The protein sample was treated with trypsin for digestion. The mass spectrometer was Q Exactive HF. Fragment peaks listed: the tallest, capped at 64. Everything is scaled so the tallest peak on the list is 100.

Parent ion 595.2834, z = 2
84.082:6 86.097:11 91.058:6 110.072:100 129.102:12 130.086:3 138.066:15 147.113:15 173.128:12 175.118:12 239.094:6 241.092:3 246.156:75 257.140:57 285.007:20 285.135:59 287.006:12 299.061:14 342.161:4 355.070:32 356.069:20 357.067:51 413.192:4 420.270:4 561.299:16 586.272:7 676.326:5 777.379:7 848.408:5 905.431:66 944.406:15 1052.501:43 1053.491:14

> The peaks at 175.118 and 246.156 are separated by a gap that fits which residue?
gap=71.038; residue=alanine (A); residue mass=71.037

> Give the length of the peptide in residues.
11 residues.

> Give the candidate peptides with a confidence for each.
HFGATDTVDAR
Match confidence: 99%

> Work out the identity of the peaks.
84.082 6 n/a
86.097 11 n/a
91.058 6 n/a
110.072 100 imm H
129.102 12 n/a
130.086 3 n/a
138.066 15 n/a
147.113 15 n/a
173.128 12 n/a
175.118 12 y1
239.094 6 n/a
241.092 3 n/a
246.156 75 y2
257.140 57 a2
285.007 20 n/a
285.135 59 b2
287.006 12 n/a
299.061 14 n/a
342.161 4 b3
355.070 32 n/a
356.069 20 n/a
357.067 51 n/a
413.192 4 b4
420.270 4 n/a
561.299 16 y5
586.272 7 p-18^2
676.326 5 y6
777.379 7 y7
848.408 5 y8
905.431 66 y9
944.406 15 b9
1052.501 43 y10
1053.491 14 n/a